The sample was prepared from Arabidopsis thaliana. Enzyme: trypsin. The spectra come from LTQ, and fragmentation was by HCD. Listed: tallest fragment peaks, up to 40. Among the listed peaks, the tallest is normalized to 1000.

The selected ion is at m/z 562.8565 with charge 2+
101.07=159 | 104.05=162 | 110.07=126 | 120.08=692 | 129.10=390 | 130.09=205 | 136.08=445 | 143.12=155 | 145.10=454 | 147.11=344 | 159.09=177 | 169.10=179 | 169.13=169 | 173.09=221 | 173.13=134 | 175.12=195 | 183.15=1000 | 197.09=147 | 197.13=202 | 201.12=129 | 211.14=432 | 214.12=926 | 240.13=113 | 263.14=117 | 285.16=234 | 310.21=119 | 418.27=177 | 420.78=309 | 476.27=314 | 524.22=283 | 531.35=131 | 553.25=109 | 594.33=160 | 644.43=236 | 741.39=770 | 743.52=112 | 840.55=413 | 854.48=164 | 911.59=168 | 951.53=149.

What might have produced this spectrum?
VNAPVIISLAK
How sure: secure, 99%

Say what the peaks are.
| m/z | ion |
|---|---|
| 147.11 | y1 |
| 418.27 | y4 |
| 531.35 | y5 |
| 644.43 | y6 |
| 840.55 | y8 |
| 420.78 | y8++ |
| 911.59 | y9 |
| 214.12 | b2 |
| 285.16 | b3 |
| 129.10 | y1-H2O |
| 130.09 | y1-NH3 |
| 201.12 | y2-NH3 |
| 197.09 | b2-NH3 |
| 310.21 | int. PVI |
Further peaks fit a co-eluting peptide: TAPIFAQFTK/2 at m/z 562.31, with b2 173.09, y5 594.33, y6 741.39, y7 854.48, y8 951.53